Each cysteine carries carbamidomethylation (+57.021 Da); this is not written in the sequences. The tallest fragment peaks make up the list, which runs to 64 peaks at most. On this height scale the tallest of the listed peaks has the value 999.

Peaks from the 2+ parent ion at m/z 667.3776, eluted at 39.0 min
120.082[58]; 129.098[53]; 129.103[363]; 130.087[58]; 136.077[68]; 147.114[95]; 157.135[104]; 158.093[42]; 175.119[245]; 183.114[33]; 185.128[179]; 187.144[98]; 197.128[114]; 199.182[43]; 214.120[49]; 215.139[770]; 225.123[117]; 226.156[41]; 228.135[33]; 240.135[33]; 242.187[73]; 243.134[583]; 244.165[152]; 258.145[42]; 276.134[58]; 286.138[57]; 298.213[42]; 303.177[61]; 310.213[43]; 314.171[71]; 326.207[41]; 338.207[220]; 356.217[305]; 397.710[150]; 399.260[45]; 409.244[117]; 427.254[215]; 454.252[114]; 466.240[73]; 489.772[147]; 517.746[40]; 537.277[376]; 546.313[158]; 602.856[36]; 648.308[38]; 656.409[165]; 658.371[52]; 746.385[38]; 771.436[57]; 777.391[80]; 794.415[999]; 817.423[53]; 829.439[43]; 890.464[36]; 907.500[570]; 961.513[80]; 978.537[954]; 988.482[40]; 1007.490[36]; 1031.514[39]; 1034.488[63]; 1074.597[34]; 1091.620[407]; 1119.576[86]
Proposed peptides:
  EIIAIKEAYQR: high
Precursor mass error: +0.4 ppm
Cleavages seen: 9 of 10
Protein's organism: Homo sapiens
Measured neutral mass: 1332.741 Da
Residues whose order the peaks leave open: K6-E7
Fragment ions: y1 = 175.119, y2 = 303.177, y3 = 466.240, y4 = 537.277, y6 = 794.415, y6 2+ = 397.710, y7 = 907.500, y7 2+ = 454.252, y8 = 978.537, y8 2+ = 489.772, y9 = 1091.620, y9 2+ = 546.313, y10 2+ = 602.856, b2 = 243.134, b3 = 356.217, b4 = 427.254, y1-NH3 = 158.093, y5-H2O = 648.308, y6-NH3 = 777.391, y7-NH3 = 890.464, y8-NH3 = 961.513, y9-NH3 = 1074.597, b2-H2O = 225.123, b3-H2O = 338.207, b4-H2O = 409.244, b6-NH3 2+ = 326.207, a2 = 215.139, a4 = 399.260, parent-H2O 2+ = 658.371, int(IA-CO) = 157.135, int(IA) = 185.128, int(KE-H2O) = 240.135, int(IK) = 242.187, int(KE) = 258.145, int(IIA) = 298.213, immonium Y = 136.077

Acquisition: The analysed material came from Homo sapiens. Conditions of this sample: clinical group: histologically normal; time: fetal; material: gut; extract: basic reversed-phase peptide fractionation; method: basic reversed-phase fractionation, LTQ Orbitrap Elite; fraction: 05. Proteins were digested with trypsin. Fragment ions were generated by HCD.